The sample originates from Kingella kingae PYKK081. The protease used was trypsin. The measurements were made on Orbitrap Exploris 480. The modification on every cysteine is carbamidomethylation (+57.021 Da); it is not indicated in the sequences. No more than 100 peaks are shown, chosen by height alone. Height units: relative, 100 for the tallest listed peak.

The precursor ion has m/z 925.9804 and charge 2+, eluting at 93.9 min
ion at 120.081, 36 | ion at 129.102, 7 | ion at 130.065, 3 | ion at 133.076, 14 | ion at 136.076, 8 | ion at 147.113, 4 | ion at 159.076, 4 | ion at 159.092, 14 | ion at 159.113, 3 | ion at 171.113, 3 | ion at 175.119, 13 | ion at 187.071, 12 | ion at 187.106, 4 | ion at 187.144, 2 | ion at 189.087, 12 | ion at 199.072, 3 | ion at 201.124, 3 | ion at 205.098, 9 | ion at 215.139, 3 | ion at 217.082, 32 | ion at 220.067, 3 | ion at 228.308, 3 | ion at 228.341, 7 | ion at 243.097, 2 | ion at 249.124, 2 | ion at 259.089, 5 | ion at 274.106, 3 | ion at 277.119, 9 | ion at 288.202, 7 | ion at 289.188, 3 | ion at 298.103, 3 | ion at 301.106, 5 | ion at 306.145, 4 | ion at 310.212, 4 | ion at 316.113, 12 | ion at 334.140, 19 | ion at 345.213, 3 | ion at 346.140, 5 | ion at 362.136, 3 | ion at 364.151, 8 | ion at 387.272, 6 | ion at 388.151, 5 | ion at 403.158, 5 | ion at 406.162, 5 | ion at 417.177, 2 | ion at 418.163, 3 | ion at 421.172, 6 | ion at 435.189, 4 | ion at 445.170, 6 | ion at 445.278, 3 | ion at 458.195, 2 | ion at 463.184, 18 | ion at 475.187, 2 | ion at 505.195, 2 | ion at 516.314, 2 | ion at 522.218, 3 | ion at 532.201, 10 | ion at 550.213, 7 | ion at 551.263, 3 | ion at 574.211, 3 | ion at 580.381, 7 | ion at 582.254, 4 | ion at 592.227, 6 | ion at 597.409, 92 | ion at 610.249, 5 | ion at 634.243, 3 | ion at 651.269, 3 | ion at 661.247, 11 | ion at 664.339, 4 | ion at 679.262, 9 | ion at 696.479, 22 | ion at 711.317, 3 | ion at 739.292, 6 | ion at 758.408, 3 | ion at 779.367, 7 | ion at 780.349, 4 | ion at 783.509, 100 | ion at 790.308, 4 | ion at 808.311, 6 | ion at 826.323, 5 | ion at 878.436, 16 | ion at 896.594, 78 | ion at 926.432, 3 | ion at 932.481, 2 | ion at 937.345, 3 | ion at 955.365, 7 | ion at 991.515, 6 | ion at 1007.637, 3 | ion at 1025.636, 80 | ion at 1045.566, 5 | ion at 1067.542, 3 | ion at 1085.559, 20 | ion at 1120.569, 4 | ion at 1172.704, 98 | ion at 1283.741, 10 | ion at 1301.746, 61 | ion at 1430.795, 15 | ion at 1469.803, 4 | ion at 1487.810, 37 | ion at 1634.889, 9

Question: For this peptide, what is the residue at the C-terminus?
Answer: Arginine (R).

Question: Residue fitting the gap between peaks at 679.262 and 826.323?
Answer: The separation is 147.061, consistent with phenylalanine (F) at residue mass 147.068.

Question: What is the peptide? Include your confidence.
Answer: SEFGEEFEISVPIVLR, probability 99%

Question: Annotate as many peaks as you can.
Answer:
175.119 y(1)
288.202 y(2)
387.272 y(3)
597.409 y(5)
696.479 y(6)
783.509 y(7)
896.594 y(8)
1025.636 y(9)
1172.704 y(10)
1301.746 y(11)
1430.795 y(12)
1487.810 y(13)
1634.889 y(14)
217.082 b(2)
364.151 b(3)
421.172 b(4)
550.213 b(5)
679.262 b(6)
826.323 b(7)
955.365 b(8)
580.381 y(5)-NH3
1283.741 y(11)-H2O
1469.803 y(13)-H2O
199.072 b(2)-H2O
346.140 b(3)-H2O
403.158 b(4)-H2O
532.201 b(5)-H2O
661.247 b(6)-H2O
808.311 b(7)-H2O
189.087 a(2)
522.218 a(5)
159.076 int GE-CO
159.113 int SV-CO
187.071 int GE
187.106 int SV
201.124 int IS
205.098 int FG
249.124 int EF-CO
277.119 int EF
298.103 int GEE-H2O
310.212 int VPI
316.113 int GEE
334.140 int EFG
388.151 int EEF-H2O
406.162 int EEF
463.184 int EFGE
120.081 Imm-F

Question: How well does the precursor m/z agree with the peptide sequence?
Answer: Calc. m/z 925.9804, error 0.0 ppm.

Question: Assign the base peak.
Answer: At m/z 783.509: y(7), corresponding to the last 7 residues (SVPIVLR), charge 1+.

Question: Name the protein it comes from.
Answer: Chemotaxis phosphatase CheX-like domain-containing protein (NCTC10529_00113, A0AAX2J085), residues 101 to 116.